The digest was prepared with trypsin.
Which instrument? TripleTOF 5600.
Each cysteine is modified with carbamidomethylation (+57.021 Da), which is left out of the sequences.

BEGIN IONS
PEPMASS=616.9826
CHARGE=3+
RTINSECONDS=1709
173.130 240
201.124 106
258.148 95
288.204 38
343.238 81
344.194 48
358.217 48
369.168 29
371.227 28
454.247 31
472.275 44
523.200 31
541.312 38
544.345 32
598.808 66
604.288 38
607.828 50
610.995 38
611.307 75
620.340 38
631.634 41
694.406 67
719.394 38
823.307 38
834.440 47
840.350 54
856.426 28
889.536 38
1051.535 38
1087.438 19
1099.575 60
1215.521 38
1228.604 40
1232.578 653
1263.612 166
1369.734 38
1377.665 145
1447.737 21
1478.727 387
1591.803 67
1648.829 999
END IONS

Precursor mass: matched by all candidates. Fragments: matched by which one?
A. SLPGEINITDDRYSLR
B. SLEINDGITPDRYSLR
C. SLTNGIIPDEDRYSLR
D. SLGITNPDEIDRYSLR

Choice D (SLGITNPDEIDRYSLR). Looking at matched b and y ions, we get 4 for A, 4 for B, 5 for C and 12 for D.

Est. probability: 0.99
Fragment assignments:
  173.130 a2
  201.124 b2
  258.148 b3
  288.204 y2
  343.238 a4
  358.217 y3-NH3
  371.227 b4
  472.275 b5
  610.995 precursor-H2O³⁺
  611.307 precursor-NH3³⁺
  694.406 y5
  1051.535 y8
  1263.612 y10
  1377.665 y11
  1478.727 y12
  1591.803 y13
  1648.829 y14